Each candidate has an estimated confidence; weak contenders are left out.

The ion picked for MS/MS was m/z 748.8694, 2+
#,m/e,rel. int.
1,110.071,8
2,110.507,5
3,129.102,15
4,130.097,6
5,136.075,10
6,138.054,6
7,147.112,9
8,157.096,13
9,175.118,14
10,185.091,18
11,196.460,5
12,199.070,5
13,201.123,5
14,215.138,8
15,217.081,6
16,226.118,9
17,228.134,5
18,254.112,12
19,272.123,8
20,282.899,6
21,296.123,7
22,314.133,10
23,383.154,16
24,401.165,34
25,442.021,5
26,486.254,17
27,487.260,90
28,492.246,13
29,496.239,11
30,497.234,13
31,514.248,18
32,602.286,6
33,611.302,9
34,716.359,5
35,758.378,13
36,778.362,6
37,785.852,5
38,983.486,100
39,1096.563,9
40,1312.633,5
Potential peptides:
1. SPSELPQGVDPSQR: almost certain, 99%
PTMs: none | Monoisotopic mass: 1495.7267 Da | Share of listed intensity explained: 82% | Cleavages seen: 9 of 13 | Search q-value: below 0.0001 | Source protein: Villin like (VILL, A0A671X078) | Organism: Sparus aurata | Measured neutral mass: 1495.724 Da | Residues the ladder does not order: S1-P2, G8-V9, P11-Q13
Peak identities: a2 at 157.096 | y1 at 175.118 | b2 at 185.091 | int SE-H2O at 199.070 | int SE at 217.081 | int PQ at 226.118 | b3-H2O at 254.112 | b3 at 272.123 | int PSE-H2O at 296.123 | int PSE at 314.133 | b4-H2O at 383.154 | b4 at 401.165 | a5 at 486.254 | y4 at 487.260 | y9^2 at 492.246 | b5-H2O at 496.239 | int PQGVD at 497.234 | b5 at 514.248 | y5 at 602.286 | b6 at 611.302 | y7 at 758.378 | b8-H2O at 778.362 | y9 at 983.486 | y10 at 1096.563 | y12 at 1312.633

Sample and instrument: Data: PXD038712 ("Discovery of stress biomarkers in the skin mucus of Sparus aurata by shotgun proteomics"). The material is from Sparus aurata. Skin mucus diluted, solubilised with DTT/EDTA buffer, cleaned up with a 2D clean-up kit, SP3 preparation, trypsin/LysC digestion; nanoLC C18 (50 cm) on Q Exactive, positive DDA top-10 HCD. Recorded for this sample: material: skin mucus; treatment: hypoxia. Digest: trypsin. The instrument in this experiment was Q Exactive.